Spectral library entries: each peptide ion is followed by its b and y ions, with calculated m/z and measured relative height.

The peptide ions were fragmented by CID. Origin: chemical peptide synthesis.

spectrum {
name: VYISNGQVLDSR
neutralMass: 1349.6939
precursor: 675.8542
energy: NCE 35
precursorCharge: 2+
mass=262.15;height=29 <y2>
mass=263.14;height=38 <b2>
mass=359.20;height=1 <y6^2>
mass=376.22;height=14 <b3>
mass=377.18;height=29 <y3>
mass=387.71;height=1 <y7^2>
mass=463.26;height=7 <b4>
mass=490.26;height=38 <y4>
mass=544.79;height=59 <y10^2>
mass=577.30;height=7 <b5>
mass=589.33;height=28 <y5>
mass=626.32;height=14 <y11^2>
mass=634.32;height=3 <b6>
mass=717.39;height=10 <y6>
mass=762.38;height=6 <b7>
mass=774.41;height=37 <y7>
mass=861.45;height=13 <b8>
mass=888.45;height=29 <y8>
mass=974.53;height=12 <b9>
mass=975.49;height=100 <y9>
mass=1088.57;height=43 <y10>
mass=1089.56;height=36 <b10>
mass=1176.59;height=1 <b11>
mass=1251.63;height=1 <y11>
}

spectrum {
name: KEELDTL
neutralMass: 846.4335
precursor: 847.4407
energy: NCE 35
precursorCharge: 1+
mass=258.14;height=6 <b2>
mass=348.18;height=1 <y3>
mass=387.19;height=9 <b3>
mass=461.26;height=2 <y4>
mass=500.27;height=18 <b4>
mass=590.30;height=5 <y5>
mass=615.30;height=100 <b5>
mass=716.35;height=65 <b6>
mass=719.35;height=6 <y6>
}

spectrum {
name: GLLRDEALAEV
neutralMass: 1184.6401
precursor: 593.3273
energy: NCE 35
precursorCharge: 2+
mass=171.11;height=1 <b2>
mass=247.13;height=5 <y2>
mass=278.17;height=1 <b5^2>
mass=284.20;height=1 <b3>
mass=318.17;height=7 <y3>
mass=378.21;height=1 <b7^2>
mass=431.25;height=3 <y4>
mass=434.75;height=2 <b8^2>
mass=440.30;height=2 <b4>
mass=470.27;height=15 <b9^2>
mass=502.29;height=2 <y5>
mass=508.27;height=1 <y9^2>
mass=534.79;height=100 <b10^2>
mass=555.32;height=1 <b5>
mass=564.82;height=1 <y10^2>
mass=631.33;height=1 <y6>
mass=684.37;height=3 <b6>
mass=746.36;height=1 <y7>
mass=755.40;height=7 <b7>
mass=868.49;height=27 <b8>
mass=902.46;height=1 <y8>
mass=939.53;height=27 <b9>
mass=1015.54;height=1 <y9>
mass=1068.57;height=4 <b10>
mass=1128.63;height=1 <y10>
}

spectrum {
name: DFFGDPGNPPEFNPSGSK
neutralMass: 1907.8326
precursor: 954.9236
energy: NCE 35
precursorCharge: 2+
mass=291.17;height=1 <y3>
mass=378.20;height=1 <y4>
mass=410.17;height=1 <b3>
mass=467.19;height=1 <b4>
mass=475.25;height=6 <y5>
mass=530.26;height=2 <y10^2>
mass=582.22;height=12 <b5>
mass=587.28;height=1 <y11^2>
mass=589.29;height=6 <y6>
mass=664.32;height=11 <y13^2>
mass=679.27;height=5 <b6>
mass=736.29;height=9 <b7>
mass=736.36;height=9 <y7>
mass=750.34;height=3 <y15^2>
mass=823.88;height=11 <y16^2>
mass=850.34;height=58 <b8>
mass=865.41;height=4 <y8>
mass=897.41;height=14 <y17^2>
mass=947.39;height=1 <b9>
mass=962.46;height=3 <y9>
mass=1044.44;height=2 <b10>
mass=1059.51;height=100 <y10>
mass=1173.48;height=5 <b11>
mass=1173.55;height=5 <y11>
mass=1230.57;height=3 <y12>
mass=1320.55;height=3 <b12>
mass=1327.63;height=33 <y13>
mass=1434.60;height=5 <b13>
mass=1442.65;height=1 <y14>
mass=1499.68;height=1 <y15>
mass=1531.65;height=1 <b14>
mass=1618.68;height=1 <b15>
mass=1646.74;height=1 <y16>
mass=1675.70;height=1 <b16>
mass=1762.73;height=1 <b17>
}

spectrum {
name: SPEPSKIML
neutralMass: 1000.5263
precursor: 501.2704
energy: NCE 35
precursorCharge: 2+
mass=185.09;height=17 <b2>
mass=263.14;height=17 <y2>
mass=296.18;height=11 <y5^2>
mass=314.13;height=41 <b3>
mass=344.71;height=2 <y6^2>
mass=370.20;height=7 <b7^2>
mass=376.23;height=7 <y3>
mass=409.23;height=3 <y7^2>
mass=411.19;height=1 <b4>
mass=435.72;height=62 <b8^2>
mass=457.75;height=28 <y8^2>
mass=498.22;height=1 <b5>
mass=504.32;height=1 <y4>
mass=591.35;height=4 <y5>
mass=626.31;height=8 <b6>
mass=688.41;height=100 <y6>
mass=739.40;height=27 <b7>
mass=817.45;height=15 <y7>
mass=870.44;height=42 <b8>
mass=914.50;height=1 <y8>
}